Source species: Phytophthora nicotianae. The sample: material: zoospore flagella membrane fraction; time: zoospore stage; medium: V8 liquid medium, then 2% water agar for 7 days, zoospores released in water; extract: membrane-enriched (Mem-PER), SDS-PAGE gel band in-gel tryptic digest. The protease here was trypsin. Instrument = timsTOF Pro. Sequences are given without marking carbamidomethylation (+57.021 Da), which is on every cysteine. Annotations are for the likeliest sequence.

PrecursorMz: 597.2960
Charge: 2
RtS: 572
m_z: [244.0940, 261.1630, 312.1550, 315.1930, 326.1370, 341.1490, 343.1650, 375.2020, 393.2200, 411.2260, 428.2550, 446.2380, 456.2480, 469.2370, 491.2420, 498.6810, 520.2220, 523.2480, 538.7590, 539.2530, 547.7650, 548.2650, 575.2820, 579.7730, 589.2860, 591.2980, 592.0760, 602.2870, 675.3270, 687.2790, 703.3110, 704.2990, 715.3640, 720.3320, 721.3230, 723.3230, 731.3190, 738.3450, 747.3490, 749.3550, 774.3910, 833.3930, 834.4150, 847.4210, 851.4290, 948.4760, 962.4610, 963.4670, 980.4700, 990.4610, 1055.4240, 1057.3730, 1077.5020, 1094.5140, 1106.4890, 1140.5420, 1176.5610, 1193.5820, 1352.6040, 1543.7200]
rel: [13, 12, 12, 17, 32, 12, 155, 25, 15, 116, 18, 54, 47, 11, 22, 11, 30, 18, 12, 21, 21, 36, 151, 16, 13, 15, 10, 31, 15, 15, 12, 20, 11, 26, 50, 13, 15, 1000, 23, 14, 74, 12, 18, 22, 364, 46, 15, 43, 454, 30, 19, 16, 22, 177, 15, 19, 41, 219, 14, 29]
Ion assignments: 375.2020 y3 +NNK | 446.2380 y4 +A | 575.2820 y5 +E | 738.3450 y6 +Y | 851.4290 y7 +I | 980.4700 y8 +E | 1094.5140 y9 +N | 547.7650 y9++ | 343.1650 b3 +VNE | 456.2480 b4 +I | 720.3320 y6-H2O | 721.3230 y6-NH3 | 834.4150 y7-NH3 | 962.4610 y8-H2O | 1077.5020 y9-NH3 | 538.7590 y9-H2O++ | 539.2530 y9-NH3++ | 326.1370 b3-NH3 | 602.2870 b5-NH3 | 731.3190 b6-NH3 | 428.2550 a4 | 1193.5820 prec | 244.0940 internal NE
Peptide: VNEIYEANNK (confident, 99%)
Calculated monoisotopic mass: 1192.5724 Da; Mass error: +4.2 ppm; Intensity explained: 77%; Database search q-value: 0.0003